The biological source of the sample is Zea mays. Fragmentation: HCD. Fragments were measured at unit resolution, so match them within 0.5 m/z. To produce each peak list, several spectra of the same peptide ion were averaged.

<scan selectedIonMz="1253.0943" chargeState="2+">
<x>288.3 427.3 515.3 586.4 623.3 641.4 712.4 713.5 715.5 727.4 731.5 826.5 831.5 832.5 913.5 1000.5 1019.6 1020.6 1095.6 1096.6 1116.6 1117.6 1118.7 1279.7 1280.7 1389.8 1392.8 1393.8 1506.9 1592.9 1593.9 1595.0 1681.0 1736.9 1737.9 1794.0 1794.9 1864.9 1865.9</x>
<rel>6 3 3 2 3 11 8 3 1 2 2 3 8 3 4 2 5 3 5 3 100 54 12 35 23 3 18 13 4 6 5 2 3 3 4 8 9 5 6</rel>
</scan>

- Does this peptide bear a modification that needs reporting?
  Negative.

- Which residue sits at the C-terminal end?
  R = arginine.

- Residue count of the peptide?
  It has 24 residues.

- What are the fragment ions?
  {"288.3": "y2", "831.5": "y7", "1019.6": "y9", "1116.6": "y10", "1279.7": "y11", "1392.8": "y12", "1592.9": "y14", "1736.9": "y16", "1794.0": "y17", "1864.9": "y18", "641.4": "b6", "826.5": "b9", "913.5": "b10", "1000.5": "b11", "1389.8": "b14", "623.3": "b6-H2O", "1095.6": "b12-H2O", "832.5": "y7 M+1", "1020.6": "y9 M+1", "1096.6": "b12-H2O M+1", "1117.6": "y10 M+1", "1280.7": "y11 M+1", "1393.8": "y12 M+1", "1593.9": "y14 M+1", "1737.9": "y16 M+1", "1794.9": "y17 M+1", "1865.9": "y18 M+1"}

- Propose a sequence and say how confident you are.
  - ADPDLEAGGSSLLYPGMTESPELR (near certain)

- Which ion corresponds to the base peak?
  m/z 1116.6 is due to y10, that is, the last 10 residues (PGMTESPELR), charge 1+.

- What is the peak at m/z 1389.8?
  Peak m/z 1389.8 -> b14: the first 14 residues (ADPDLEAGGSSLLY), charge 1+.